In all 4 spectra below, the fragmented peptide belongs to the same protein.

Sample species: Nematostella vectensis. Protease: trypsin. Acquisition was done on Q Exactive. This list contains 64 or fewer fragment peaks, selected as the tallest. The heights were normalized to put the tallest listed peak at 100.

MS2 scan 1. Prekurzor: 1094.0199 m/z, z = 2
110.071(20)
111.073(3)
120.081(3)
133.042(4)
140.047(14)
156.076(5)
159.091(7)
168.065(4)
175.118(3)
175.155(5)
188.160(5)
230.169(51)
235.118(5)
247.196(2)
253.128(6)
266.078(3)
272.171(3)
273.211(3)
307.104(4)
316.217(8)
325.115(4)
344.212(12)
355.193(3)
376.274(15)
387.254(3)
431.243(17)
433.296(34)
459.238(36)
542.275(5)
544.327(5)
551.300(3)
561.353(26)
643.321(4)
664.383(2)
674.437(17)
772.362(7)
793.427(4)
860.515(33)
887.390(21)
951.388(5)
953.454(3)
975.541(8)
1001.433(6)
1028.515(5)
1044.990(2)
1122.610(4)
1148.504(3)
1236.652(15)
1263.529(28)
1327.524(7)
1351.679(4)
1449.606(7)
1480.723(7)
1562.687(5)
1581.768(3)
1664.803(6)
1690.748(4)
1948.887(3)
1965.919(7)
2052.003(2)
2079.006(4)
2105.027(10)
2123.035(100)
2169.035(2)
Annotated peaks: tag ion at 230.17, b2 at 459.24, y2 at 433.30, y5 at 860.52, b9-CH4SO at 1263.53, y3 at 561.35, b6-CH4SO at 887.39, a2 at 431.24, y4 at 674.44, y1 at 376.27, y8 at 1236.65, b1 at 344.21, a1 at 316.22, y6 at 975.54, b10-CH4SO at 1449.61, y10 at 1480.72, immonium W at 159.09, b9 at 1327.52, b5-CH4SO at 772.36, y12-CH4SO at 1664.80, b7-CH4SO at 1001.43, b11-CH4SO at 1562.69, y3-NH3 at 544.33, b3-CH4SO at 542.28, b6 at 951.39, y9 at 1351.68, y7 at 1122.61, b4-CH4SO at 643.32, b12-CH4SO at 1690.75, b8-CH4SO at 1148.50, immonium F at 120.08, y11 at 1581.77
Match: (tmt)-NDM(ox)TEDNFDWLQGK(tmt)
Posterior probability: 99%

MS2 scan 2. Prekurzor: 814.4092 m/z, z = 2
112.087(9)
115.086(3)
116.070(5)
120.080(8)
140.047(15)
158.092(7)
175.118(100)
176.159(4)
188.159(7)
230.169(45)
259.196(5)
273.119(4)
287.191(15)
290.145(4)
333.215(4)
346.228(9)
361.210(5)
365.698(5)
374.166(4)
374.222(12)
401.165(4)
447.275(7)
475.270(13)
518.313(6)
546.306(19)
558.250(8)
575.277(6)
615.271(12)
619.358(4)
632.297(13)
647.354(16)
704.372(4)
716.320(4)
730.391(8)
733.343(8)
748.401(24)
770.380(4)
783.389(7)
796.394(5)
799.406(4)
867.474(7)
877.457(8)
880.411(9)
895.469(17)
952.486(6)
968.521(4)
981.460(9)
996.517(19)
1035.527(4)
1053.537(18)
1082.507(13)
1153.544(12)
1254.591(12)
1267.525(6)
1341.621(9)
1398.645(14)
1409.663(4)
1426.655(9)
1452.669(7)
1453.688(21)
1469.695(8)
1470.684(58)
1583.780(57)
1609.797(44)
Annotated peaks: y1 at 175.12, tag ion at 230.17, b6 at 748.40, b13 at 1453.69, b8 at 996.52, b4 at 546.31, b9 at 1053.54, b7 at 895.47, b5 at 647.35, b1 at 287.19, y10 at 1082.51, y6 at 632.30, b3 at 475.27, y11 at 1153.54, y6-NH3 at 615.27, b2 at 374.22, y12 at 1254.59, immonium R-NH3 at 112.09, y13 at 1341.62, y9 at 981.46, a2 at 346.23, y8 at 880.41, immonium F at 120.08, b6-H2O at 730.39, y7 at 733.34, y5-NH3 at 558.25, b7-H2O at 877.46, y1-NH3 at 158.09, a7 at 867.47, a3 at 447.28, a4 at 518.31, y5 at 575.28, a1 at 259.20, b9-H2O at 1035.53, internal PSTD at 401.17, y2 at 290.15, y3-NH3 at 374.17, a8 at 968.52, a5 at 619.36, y7-NH3 at 716.32, y2-NH3 at 273.12
Match: (tmt)-GSTATTFTGPSTDR
Posterior probability: 99%

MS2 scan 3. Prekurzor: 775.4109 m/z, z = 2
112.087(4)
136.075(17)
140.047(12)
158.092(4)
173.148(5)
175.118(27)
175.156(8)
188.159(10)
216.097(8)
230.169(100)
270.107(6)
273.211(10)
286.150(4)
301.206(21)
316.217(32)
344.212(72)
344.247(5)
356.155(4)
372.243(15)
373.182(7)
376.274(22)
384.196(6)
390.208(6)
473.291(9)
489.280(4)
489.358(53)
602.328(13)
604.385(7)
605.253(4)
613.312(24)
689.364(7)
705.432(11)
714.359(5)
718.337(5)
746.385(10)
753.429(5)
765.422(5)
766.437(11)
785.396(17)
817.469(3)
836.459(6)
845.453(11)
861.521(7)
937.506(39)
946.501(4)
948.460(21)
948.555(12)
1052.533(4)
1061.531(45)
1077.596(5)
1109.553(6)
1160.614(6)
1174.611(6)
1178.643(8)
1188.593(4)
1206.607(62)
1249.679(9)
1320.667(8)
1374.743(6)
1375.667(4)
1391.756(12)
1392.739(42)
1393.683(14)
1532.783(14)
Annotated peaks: tag ion at 230.17, b1 at 344.21, y11 at 1206.61, y8 at 937.51, a1 at 316.22, y1 at 175.12, b4 at 613.31, b7 at 948.46, b6 at 785.40, immonium Y at 136.08, internal SQ at 216.10, y3-NH3 at 373.18, y7 at 836.46, internal PGD at 270.11, y3 at 390.21, b9 at 1160.61, y10 at 1109.55, b5 at 714.36, y6 at 765.42, y4 at 489.28, immonium R-NH3 at 112.09, y2-NH3 at 286.15, y1-NH3 at 158.09, internal PGDTAY at 605.25, y9 at 1052.53, y11-H2O at 1188.59
Match: (tmt)-NPGDTAYLVSQR
Posterior probability: 99%

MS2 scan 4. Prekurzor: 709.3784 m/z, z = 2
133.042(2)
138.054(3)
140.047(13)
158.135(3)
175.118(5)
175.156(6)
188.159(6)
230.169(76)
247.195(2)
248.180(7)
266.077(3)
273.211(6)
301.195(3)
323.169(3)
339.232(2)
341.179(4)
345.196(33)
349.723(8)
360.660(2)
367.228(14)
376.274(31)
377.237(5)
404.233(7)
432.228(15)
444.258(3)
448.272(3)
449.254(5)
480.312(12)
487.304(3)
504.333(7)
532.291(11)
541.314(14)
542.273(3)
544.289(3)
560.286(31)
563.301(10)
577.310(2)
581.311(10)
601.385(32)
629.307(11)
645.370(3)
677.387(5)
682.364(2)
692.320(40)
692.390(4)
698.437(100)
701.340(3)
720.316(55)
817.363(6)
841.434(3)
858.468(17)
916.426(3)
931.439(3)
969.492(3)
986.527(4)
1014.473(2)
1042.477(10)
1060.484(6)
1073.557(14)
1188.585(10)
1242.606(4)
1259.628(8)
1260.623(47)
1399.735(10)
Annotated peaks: y4 at 698.44, tag ion at 230.17, b4 at 720.32, a4 at 692.32, b1 at 345.20, y3 at 601.39, y1 at 376.27, b3 at 560.29, y5 at 858.47, b2 at 432.23, y7 at 1073.56, a3 at 532.29, b7 at 1042.48, y4^2+ at 349.72, a2 at 404.23, y2 at 504.33, b5 at 817.36, y6 at 986.53, y2-NH3 at 487.30, internal PPQ at 323.17, b3-H2O at 542.27, y6-NH3 at 969.49, y5-NH3 at 841.43, immonium C(cam) at 133.04
Match: (tmt)-DSQC(cam)PPQK(tmt)
Posterior probability: 99%

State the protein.
Uncharacterized protein (NEMVEDRAFT_v1g198667, A7RL30).